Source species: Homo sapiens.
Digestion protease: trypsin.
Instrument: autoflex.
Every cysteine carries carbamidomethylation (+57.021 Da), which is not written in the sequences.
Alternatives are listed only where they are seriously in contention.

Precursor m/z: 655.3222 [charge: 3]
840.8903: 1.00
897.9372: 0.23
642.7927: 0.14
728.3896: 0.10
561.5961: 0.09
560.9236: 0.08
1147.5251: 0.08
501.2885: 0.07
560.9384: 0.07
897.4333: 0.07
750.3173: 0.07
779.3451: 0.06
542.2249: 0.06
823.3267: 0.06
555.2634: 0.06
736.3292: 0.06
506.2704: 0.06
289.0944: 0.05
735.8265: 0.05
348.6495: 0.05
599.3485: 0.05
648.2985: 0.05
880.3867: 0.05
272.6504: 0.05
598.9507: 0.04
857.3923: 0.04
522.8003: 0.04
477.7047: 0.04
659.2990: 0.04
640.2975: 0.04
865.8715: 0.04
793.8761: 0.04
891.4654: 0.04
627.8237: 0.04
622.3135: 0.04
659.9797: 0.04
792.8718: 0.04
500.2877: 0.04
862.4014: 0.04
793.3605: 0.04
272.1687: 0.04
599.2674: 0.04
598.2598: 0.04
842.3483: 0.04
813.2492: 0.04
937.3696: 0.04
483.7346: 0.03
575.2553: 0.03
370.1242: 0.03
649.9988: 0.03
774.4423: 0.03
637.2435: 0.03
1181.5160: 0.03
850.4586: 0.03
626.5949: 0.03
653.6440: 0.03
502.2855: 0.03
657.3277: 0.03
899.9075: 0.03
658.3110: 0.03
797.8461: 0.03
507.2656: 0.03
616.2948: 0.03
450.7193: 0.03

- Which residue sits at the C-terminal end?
  R, arginine.

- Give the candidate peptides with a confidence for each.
  #1 GIIPLDAHCCVEVLPDR (99%)

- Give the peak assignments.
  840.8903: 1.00 y14 2+
897.9372: 0.23 ?
642.7927: 0.14 y10 2+
728.3896: 0.10 y6
561.5961: 0.09 ?
560.9236: 0.08 ?
1147.5251: 0.08 y9
501.2885: 0.07 ?
560.9384: 0.07 ?
897.4333: 0.07 y15 2+
750.3173: 0.07 ?
779.3451: 0.06 ?
542.2249: 0.06 ?
823.3267: 0.06 ?
555.2634: 0.06 ?
736.3292: 0.06 y12 2+ isotope
506.2704: 0.06 ?
289.0944: 0.05 ?
735.8265: 0.05 y12 2+
348.6495: 0.05 ?
599.3485: 0.05 y5
648.2985: 0.05 ?
880.3867: 0.05 ?
272.6504: 0.05 ?
598.9507: 0.04 ?
857.3923: 0.04 ?
522.8003: 0.04 ?
477.7047: 0.04 ?
659.2990: 0.04 ?
640.2975: 0.04 ?
865.8715: 0.04 ?
793.8761: 0.04 ?
891.4654: 0.04 ?
627.8237: 0.04 ?
622.3135: 0.04 ?
659.9797: 0.04 ?
792.8718: 0.04 ?
500.2877: 0.04 y4
862.4014: 0.04 ?
793.3605: 0.04 ?
272.1687: 0.04 ?
599.2674: 0.04 ?
598.2598: 0.04 ?
842.3483: 0.04 ?
813.2492: 0.04 ?
937.3696: 0.04 ?
483.7346: 0.03 ?
575.2553: 0.03 ?
370.1242: 0.03 ?
649.9988: 0.03 ?
774.4423: 0.03 ?
637.2435: 0.03 ?
1181.5160: 0.03 ?
850.4586: 0.03 ?
626.5949: 0.03 ?
653.6440: 0.03 ?
502.2855: 0.03 ?
657.3277: 0.03 ?
899.9075: 0.03 ?
658.3110: 0.03 ?
797.8461: 0.03 ?
507.2656: 0.03 ?
616.2948: 0.03 ?
450.7193: 0.03 ?

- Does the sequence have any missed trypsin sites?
  None present.